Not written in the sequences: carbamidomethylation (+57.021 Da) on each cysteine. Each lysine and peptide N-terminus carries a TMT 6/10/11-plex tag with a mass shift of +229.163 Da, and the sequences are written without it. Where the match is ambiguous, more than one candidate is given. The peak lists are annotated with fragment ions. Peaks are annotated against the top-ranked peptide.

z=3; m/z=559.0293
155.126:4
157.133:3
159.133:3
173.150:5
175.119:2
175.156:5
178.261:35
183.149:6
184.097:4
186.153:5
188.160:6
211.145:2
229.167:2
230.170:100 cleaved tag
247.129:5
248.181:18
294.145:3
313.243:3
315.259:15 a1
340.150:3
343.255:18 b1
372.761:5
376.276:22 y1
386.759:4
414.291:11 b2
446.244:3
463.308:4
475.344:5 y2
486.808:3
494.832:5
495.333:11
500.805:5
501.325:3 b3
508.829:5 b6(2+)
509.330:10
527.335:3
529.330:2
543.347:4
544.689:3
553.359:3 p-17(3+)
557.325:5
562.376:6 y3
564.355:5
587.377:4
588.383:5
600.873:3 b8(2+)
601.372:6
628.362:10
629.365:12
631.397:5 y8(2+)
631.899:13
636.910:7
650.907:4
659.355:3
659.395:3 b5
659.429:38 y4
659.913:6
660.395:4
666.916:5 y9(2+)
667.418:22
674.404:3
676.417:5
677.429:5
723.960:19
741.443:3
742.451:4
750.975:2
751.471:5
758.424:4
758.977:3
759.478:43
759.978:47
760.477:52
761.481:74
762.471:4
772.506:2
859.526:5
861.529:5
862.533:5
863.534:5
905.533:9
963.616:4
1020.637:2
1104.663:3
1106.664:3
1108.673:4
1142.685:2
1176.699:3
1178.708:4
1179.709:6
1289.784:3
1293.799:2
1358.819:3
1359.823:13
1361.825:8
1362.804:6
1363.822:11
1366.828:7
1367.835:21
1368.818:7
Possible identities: {"LASGTKPSVK": "firm, 99%"}
Mods: only the fixed ones; Molecular formula: C67[13C]12H138N15[15N]3O20; Mass error: +0.7 ppm; Explained intensity: 26%; Bonds covered: 8 of 9; From protein: Zinc finger protein 638 isoform X7 (Znf638, A0A9J7H4C5); Location: 611-620; Species: Cricetulus griseus; Neutral mass: 1674.066 Da; Order not shown by the fragments: G4-T5

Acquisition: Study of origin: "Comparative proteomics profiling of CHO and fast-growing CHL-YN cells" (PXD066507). The origin of the sample is Cricetulus griseus. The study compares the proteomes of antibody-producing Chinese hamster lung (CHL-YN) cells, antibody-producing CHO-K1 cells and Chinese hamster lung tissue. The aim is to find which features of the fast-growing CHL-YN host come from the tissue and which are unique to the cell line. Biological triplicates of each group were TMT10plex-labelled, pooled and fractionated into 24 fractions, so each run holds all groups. Digestion: trypsin. Mass spectrometer Orbitrap Fusion Lumos, fragmentation HCD.